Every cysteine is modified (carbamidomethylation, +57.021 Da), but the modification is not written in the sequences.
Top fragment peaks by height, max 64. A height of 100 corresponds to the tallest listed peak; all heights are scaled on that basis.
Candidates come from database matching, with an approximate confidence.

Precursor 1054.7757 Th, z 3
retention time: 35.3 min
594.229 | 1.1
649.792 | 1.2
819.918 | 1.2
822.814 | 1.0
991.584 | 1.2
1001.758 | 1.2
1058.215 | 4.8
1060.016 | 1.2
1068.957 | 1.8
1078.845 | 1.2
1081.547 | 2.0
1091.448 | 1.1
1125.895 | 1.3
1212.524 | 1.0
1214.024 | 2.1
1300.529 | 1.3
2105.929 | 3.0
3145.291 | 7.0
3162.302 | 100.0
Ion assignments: 1068.957 [y19²⁺], 1212.524 [y21²⁺], 3162.302 [precursor]
Candidate: CCLGTM(ox)TWGSQNTEAEAHEQMDYALSR, probability 60% or none of these, probability 40%
Neutral mass: 3161.305 Da

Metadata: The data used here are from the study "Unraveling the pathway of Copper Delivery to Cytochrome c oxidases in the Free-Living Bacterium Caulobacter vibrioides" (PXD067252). Source organism: Caulobacter vibrioides NA1000. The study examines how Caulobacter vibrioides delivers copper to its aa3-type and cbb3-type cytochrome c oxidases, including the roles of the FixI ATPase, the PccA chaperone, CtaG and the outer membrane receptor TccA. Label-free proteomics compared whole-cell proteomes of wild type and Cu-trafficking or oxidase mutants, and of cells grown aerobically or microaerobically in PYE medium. Sample conditions: strain: NA1000; material: whole cells. The protease here was trypsin. Instrument: timsTOF Pro.